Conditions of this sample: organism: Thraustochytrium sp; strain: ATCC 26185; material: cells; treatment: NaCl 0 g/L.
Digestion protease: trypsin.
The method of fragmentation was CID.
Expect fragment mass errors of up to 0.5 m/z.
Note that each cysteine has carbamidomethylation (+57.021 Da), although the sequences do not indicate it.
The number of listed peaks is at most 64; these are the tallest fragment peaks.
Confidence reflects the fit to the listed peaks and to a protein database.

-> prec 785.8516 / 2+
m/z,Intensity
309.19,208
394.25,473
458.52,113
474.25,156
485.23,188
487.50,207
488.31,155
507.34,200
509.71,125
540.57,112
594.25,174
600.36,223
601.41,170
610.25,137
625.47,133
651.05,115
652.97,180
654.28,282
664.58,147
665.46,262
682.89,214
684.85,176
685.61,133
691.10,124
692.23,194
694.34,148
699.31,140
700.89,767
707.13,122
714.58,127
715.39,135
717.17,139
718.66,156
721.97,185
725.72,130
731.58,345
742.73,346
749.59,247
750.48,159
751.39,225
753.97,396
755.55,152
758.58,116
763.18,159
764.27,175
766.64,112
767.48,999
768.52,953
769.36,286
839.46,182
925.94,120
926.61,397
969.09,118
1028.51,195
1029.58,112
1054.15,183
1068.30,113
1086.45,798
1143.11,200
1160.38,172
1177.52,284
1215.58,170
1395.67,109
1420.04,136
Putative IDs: {"AVANECSANFLSCK": 0.99}
Modifications: only the fixed ones | Elemental formula: C64H103N19O23S2 | Monoisotopic mass: 1569.6916 Da
Explained peaks:
ion	m/z
y_3	394.25
b_5	485.23
y_4	507.34
y_5	654.28
y_11 2+	665.46
y_12 2+	700.89
b_7-NH3	715.39
y_6-NH3	751.39
y_7	839.46
y_8	926.61
y_9	1086.45
b_11	1177.52
y_10	1215.58